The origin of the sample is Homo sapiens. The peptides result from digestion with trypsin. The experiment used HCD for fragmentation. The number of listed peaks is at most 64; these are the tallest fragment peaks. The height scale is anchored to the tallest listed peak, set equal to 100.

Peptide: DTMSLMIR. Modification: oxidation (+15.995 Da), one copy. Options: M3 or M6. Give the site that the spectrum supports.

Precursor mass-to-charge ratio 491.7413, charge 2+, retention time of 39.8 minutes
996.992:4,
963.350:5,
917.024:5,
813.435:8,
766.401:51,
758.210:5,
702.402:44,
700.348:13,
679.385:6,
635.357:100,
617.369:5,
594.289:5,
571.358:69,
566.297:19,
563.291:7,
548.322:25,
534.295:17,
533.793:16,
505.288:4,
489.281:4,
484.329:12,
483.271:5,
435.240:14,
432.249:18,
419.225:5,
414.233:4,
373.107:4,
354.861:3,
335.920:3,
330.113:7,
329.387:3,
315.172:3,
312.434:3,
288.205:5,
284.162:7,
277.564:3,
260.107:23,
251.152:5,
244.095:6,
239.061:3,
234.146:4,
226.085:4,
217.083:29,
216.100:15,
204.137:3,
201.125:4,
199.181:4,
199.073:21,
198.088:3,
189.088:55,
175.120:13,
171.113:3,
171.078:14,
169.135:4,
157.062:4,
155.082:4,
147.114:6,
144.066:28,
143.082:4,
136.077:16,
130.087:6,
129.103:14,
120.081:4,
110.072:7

Site: M6. Peptide: DTMSLM[+15.9949]IR. y3 at 435.240, y4 at 548.322 and y5 at 635.357: consistent with M6, not with M3.

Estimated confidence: almost certain, 99%
Peak assignments: [(635.357, "y5"), (571.358, "y5-64"), (189.088, "a2"), (766.401, "y6"), (702.402, "y6-64"), (217.083, "b2"), (548.322, "y4"), (199.073, "b2-18"), (435.240, "y3"), (175.120, "y1"), (484.329, "y4-64"), (330.113, "b3-18"), (288.205, "y2")]